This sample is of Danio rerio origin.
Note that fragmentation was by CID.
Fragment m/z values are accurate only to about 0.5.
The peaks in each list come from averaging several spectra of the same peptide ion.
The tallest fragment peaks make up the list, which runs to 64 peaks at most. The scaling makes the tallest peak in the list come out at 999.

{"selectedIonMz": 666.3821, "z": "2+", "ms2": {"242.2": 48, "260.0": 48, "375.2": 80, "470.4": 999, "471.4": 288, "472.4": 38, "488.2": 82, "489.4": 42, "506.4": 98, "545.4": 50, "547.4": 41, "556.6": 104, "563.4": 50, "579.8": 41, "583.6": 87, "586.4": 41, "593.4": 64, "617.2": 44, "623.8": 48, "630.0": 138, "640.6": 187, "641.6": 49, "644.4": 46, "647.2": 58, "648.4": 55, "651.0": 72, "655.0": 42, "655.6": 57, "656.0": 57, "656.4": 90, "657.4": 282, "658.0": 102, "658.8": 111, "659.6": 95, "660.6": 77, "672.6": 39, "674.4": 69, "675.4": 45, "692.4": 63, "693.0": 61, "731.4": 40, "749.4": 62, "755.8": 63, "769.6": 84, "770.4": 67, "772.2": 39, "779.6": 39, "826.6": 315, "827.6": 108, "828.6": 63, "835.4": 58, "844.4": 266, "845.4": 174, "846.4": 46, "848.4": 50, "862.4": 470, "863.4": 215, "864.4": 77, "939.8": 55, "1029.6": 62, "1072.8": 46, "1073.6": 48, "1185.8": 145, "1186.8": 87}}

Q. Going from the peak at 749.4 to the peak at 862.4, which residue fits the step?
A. Peak-to-peak difference 113.0; matches leucine or isoleucine (L/I), residue mass 113.1.

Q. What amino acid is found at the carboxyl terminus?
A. K (lysine).

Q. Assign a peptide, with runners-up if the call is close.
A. GYTAIGEGLPIIK
Probability correct: 99%

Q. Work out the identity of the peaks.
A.
* 375.2 = b4-H2O
* 470.4 = y4
* 471.4 = y4 13C
* 506.4 = b5
* 545.4 = b6-H2O
* 556.6 = y11^2+
* 563.4 = b6
* 583.6 = y5
* 640.6 = y6
* 641.6 = y6 13C
* 657.4 = parent-H2O^2+
* 674.4 = b7-H2O
* 692.4 = b7
* 731.4 = b8-H2O
* 749.4 = b8
* 769.6 = y7
* 826.6 = y8
* 827.6 = y8 13C
* 862.4 = b9
* 863.4 = b9 13C
* 939.8 = y9
* 1072.8 = b11
* 1185.8 = b12
* 1186.8 = b12 13C

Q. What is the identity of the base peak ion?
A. Ion: y4. m/z: 470.4. Corresponds to the last 4 residues (PIIK), charge 1+.

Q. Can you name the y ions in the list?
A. y4, y5, y6, y7, y8, y9 and y11.

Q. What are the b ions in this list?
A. b5, b6, b7, b8, b9, b11 and b12.

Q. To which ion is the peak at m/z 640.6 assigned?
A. m/z 640.6 corresponds to y6, i.e. the last 6 residues (GLPIIK), charge 1+.